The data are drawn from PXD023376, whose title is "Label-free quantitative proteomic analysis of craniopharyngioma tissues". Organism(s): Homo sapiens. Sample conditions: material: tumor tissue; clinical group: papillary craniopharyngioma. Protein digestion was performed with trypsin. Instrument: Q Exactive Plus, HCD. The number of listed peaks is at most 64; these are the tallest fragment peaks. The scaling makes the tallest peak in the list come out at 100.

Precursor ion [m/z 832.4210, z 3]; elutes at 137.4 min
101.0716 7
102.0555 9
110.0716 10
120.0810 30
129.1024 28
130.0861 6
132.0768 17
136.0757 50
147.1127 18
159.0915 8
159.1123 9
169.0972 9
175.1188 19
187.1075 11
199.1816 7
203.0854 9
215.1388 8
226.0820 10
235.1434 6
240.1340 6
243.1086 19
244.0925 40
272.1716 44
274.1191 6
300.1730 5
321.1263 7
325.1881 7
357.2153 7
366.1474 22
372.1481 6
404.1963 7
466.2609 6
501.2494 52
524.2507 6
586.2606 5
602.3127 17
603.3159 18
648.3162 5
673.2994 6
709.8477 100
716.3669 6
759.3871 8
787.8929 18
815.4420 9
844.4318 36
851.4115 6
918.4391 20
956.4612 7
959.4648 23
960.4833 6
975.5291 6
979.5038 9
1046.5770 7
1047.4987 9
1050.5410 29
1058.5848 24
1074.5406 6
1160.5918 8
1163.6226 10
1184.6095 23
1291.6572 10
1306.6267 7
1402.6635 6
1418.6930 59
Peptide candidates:
1. VSSGGSFSVLGVPAGPHPDVFPPC(+57.02)K (high, 90%)
Mods: carbamidomethylation on C24
Theoretical neutral mass: 2494.2315 Da
Matched intensity: 45%
Backbone bonds with an ion: 10 of 24
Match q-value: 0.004
From protein: Calcium-activated chloride channel regulator 2 (CLCA2, Q9UQC9)
Location: 744-768
Protein's organism: Homo sapiens
Residues the ladder does not order: V1-S2, S3-V9, P13-H17, P18-V20, P23-C24
Ion assignments: y1 +K 147.1127; y3 +PC(+57.02) 404.1963; y4 +P 501.2494; y5 +F 648.3162; y8 +PDV 959.4648; y13 1418.6930; y13^2 709.8477; y14^2 +V 759.3871; y15^2 +G 787.8929; y16^2 +L 844.4318; b2 +VS 187.1075; y1-H2O 129.1024; y1-NH3 130.0861; y21-NH3^2 1074.5406; b2-H2O 169.0972; b11-H2O 960.4833; a2 159.1123; internal GVPA 325.1881; internal SVLG 357.2153; imm(H) 110.0716; imm(F) 120.0810